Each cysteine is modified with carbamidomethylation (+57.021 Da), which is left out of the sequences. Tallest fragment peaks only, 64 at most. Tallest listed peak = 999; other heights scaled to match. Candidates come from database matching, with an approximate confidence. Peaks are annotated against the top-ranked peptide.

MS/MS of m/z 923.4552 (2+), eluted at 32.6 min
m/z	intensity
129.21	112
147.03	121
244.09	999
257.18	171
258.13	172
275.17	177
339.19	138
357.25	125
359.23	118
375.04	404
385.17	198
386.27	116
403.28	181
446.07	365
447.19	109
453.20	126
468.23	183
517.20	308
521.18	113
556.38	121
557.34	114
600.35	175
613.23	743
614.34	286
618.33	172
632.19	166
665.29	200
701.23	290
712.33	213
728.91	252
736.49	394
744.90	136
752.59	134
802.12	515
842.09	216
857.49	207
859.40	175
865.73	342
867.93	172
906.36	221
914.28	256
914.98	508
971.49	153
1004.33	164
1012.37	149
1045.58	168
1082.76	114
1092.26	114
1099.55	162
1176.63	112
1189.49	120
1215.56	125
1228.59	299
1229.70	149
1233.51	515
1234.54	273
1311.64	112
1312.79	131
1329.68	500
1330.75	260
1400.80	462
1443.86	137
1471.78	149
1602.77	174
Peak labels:
147.03,y1+
244.09,b2+
257.18,y2-H2O+
258.13,y2-NH3+
275.17,y2+
357.25,b3-H2O+
375.04,b3+
385.17,y3-H2O+
403.28,y3+
446.07,b4+
447.19,b4+ iso1
517.20,b5+
600.35,b6-H2O+
613.23,y5+
614.34,y5+ iso1
618.33,b6+
665.29,y11++
736.49,y13++
802.12,y14++
865.73,y15++
914.28,parent-H2O++
971.49,y8+
1004.33,b9+
1099.55,y9+
1215.56,b11-H2O+
1228.59,y10+
1229.70,y10+ iso1
1233.51,b11+
1234.54,b11+ iso1
1311.64,y11-H2O+
1329.68,y11+
1330.75,y11+ iso1
1400.80,y12+
1443.86,b13+
1471.78,y13+
1602.77,y14+
Hits: {"DQMAATEQEKTPLQQK": "confident, 99%"}
Mass error: +1.1 ppm
Share of listed intensity explained: 68%
Bonds covered: 13 of 15
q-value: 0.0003
Residues the ladder does not order: K10-T11, P12-L13

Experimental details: Taxonomy: Danio rerio. Sample conditions: material: extracellular vesicles. Protease used: trypsin. Note that the data were acquired on LTQ Orbitrap with HCD fragmentation. Low-resolution MS/MS; allow 0.5 m/z on fragment masses.